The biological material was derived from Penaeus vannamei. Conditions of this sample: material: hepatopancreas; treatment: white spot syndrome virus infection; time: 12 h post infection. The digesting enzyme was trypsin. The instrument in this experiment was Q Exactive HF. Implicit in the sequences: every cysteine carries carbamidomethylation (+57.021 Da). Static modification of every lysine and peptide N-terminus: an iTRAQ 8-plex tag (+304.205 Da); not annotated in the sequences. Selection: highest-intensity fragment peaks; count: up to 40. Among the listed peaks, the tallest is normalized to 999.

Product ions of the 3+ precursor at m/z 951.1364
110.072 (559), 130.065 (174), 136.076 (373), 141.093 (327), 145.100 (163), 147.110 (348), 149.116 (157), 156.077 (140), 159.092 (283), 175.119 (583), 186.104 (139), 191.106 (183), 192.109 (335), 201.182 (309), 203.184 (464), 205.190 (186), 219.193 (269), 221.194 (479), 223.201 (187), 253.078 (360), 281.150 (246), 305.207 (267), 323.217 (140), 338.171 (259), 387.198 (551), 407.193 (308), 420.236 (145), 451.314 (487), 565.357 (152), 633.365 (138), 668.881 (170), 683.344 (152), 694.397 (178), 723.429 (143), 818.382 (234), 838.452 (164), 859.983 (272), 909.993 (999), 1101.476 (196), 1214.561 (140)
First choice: DCDSVYGIVGDGVVCIDGTGGK
Confidence: 90%
Other contenders: none found
Modifications: only the fixed ones; Mass error: -4.0 ppm; Bonds covered: 7 of 21; Observed mass: 2850.387 Da; Specificity: one end was not made by the enzyme; Residues the ladder does not order: C2-G7, V9-I16, G18-T19
Peak assignments:
110.072 559 unknown
130.065 174 unknown
136.076 373 Y immonium
141.093 327 unknown
145.100 163 unknown
147.110 348 unknown
149.116 157 unknown
156.077 140 unknown
159.092 283 unknown
175.119 583 unknown
186.104 139 unknown
191.106 183 unknown
192.109 335 unknown
201.182 309 unknown
203.184 464 unknown
205.190 186 unknown
219.193 269 unknown
221.194 479 unknown
223.201 187 unknown
253.078 360 unknown
281.150 246 unknown
305.207 267 unknown
323.217 140 unknown
338.171 259 unknown
387.198 551 unknown
407.193 308 unknown
420.236 145 b1+
451.314 487 y1+
565.357 152 y3+
633.365 138 unknown
668.881 170 unknown
683.344 152 unknown
694.397 178 unknown
723.429 143 y5+
818.382 234 unknown
838.452 164 y6+
859.983 272 unknown
909.993 999 unknown
1101.476 196 b7+
1214.561 140 b8+